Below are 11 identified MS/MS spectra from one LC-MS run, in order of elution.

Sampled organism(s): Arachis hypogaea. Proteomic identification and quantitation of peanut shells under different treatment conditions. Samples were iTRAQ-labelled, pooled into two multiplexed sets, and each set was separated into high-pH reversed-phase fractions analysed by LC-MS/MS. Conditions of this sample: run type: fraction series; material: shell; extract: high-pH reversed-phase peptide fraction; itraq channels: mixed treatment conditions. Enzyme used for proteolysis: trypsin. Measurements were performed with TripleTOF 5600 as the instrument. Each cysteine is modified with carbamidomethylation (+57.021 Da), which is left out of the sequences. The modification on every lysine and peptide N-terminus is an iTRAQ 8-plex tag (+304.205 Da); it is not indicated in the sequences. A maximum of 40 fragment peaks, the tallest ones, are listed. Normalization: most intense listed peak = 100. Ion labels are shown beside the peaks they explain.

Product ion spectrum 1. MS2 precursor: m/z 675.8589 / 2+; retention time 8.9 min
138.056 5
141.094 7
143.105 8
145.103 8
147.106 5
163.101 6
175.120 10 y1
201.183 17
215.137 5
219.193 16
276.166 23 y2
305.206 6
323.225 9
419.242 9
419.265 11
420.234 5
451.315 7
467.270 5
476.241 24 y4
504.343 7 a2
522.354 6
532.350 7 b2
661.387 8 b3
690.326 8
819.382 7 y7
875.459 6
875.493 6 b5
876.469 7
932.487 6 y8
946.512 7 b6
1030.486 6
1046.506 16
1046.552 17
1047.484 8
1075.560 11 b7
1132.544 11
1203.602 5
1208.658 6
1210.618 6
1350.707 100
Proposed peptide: NIEVDAETR
Confidence: secure
Measured neutral mass: 1349.703 Da

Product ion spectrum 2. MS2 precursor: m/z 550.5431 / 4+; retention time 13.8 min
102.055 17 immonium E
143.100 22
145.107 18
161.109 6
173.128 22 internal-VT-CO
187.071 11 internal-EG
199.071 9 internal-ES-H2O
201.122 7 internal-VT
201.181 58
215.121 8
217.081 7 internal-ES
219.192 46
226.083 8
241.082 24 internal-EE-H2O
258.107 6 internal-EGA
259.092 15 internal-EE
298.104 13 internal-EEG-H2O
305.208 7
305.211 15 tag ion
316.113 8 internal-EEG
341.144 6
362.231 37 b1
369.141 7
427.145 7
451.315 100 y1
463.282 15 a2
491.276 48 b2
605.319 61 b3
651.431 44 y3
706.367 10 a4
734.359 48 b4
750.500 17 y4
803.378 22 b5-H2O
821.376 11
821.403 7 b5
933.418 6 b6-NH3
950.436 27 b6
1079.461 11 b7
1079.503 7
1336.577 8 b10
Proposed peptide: GENESEEEGAIVTVK
Confidence: secure
Measured neutral mass: 2198.143 Da

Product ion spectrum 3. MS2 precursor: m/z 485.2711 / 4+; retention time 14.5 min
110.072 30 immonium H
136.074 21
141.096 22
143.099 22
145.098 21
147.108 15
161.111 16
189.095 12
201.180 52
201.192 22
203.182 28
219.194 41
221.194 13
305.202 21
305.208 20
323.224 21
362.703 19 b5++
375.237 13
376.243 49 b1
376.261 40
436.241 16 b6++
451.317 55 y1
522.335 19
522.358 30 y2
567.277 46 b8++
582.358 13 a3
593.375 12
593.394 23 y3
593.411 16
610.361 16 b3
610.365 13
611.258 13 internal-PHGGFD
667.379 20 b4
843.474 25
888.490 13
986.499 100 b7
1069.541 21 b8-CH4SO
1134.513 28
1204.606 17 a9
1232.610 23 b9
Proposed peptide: APHGGFDM[Oxidation]VIAAK
Confidence: secure
Measured neutral mass: 1937.055 Da

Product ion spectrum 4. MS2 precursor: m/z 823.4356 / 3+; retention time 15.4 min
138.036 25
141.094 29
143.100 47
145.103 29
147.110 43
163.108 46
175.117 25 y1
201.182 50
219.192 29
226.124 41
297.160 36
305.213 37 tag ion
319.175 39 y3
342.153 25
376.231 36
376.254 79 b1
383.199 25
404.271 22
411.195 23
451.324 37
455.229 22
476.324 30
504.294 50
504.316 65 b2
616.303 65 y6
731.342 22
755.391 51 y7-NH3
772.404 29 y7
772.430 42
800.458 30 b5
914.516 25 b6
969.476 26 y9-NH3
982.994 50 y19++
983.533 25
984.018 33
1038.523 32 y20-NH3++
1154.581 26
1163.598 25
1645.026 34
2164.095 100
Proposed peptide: AQPAQNPAGMVLVDRPAEGSR
Confidence: probable
Measured neutral mass: 2467.285 Da

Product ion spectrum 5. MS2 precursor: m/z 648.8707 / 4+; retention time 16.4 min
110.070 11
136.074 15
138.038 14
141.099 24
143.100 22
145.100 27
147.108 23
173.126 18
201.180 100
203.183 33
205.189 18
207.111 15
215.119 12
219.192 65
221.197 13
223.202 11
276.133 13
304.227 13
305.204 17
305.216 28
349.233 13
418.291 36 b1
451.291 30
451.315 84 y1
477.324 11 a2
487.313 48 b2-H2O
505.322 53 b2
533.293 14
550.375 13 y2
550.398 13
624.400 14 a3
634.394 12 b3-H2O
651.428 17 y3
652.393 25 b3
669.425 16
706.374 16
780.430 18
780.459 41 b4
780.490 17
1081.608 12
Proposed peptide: LSFQVSDKENGGATVK
Confidence: probable
Measured neutral mass: 2591.454 Da

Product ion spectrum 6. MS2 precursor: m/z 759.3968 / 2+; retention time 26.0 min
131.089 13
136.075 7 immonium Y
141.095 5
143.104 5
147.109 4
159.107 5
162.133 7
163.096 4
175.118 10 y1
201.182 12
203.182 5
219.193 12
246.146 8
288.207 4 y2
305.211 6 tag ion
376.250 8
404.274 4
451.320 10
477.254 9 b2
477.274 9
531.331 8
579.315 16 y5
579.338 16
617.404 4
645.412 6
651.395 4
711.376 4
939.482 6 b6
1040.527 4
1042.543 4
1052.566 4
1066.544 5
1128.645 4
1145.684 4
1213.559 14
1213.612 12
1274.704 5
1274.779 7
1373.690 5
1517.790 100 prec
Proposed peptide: GDFSLDGAYLR
Confidence: probable
Measured neutral mass: 1516.779 Da

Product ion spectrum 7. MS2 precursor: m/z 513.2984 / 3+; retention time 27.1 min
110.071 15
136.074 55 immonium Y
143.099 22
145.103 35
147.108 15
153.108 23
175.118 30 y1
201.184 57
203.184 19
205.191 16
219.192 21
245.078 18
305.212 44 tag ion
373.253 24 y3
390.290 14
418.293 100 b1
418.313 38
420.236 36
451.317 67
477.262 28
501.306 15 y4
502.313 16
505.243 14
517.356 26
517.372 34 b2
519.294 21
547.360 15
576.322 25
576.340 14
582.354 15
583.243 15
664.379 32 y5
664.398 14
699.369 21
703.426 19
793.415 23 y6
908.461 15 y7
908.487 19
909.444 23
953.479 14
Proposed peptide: IVLDEYQVVR
Confidence: secure
Measured neutral mass: 1536.873 Da

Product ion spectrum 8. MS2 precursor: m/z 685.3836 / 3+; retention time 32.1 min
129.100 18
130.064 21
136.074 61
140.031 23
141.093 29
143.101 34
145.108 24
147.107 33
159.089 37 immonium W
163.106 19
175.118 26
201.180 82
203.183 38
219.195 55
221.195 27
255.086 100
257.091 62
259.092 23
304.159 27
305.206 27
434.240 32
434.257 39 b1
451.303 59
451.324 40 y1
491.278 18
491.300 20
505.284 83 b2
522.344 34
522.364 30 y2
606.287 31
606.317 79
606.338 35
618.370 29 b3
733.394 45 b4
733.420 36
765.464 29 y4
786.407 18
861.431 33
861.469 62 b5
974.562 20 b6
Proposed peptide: EALDQLSEVGWAK
Confidence: secure
Measured neutral mass: 2053.129 Da

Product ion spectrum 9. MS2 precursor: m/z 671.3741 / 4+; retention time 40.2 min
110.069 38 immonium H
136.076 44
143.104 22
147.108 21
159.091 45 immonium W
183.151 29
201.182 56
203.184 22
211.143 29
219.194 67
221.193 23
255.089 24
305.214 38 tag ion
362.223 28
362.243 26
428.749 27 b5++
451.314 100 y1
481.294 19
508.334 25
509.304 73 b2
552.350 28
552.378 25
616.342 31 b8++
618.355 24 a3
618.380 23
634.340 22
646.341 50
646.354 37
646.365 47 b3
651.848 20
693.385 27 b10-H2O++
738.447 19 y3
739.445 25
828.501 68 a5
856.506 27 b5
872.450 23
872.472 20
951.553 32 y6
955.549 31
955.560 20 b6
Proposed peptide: GFHPIVFEATNTIGGVWTK
Confidence: probable
Measured neutral mass: 2681.467 Da

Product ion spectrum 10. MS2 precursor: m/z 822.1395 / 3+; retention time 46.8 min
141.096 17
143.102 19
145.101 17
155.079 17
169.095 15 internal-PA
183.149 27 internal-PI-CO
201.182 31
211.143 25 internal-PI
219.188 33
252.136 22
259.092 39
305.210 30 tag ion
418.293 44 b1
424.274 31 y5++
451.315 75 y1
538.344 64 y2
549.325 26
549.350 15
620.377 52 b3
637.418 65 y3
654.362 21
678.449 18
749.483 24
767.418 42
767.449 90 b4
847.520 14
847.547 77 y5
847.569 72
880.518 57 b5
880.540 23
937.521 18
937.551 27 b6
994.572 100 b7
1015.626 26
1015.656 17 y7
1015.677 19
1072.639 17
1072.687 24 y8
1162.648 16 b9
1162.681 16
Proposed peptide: IMAFIGGPATEGPAPIVSK
Confidence: secure
Measured neutral mass: 2463.397 Da

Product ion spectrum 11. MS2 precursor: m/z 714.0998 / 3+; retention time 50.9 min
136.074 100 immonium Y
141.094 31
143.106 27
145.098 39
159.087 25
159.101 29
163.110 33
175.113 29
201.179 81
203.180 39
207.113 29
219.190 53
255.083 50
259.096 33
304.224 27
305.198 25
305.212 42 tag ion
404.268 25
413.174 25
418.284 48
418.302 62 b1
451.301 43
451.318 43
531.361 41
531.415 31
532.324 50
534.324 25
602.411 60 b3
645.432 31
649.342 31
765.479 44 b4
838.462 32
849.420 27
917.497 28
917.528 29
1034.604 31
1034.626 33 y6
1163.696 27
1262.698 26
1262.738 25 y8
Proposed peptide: LLAYLVEAEINKR
Confidence: probable
Measured neutral mass: 2139.278 Da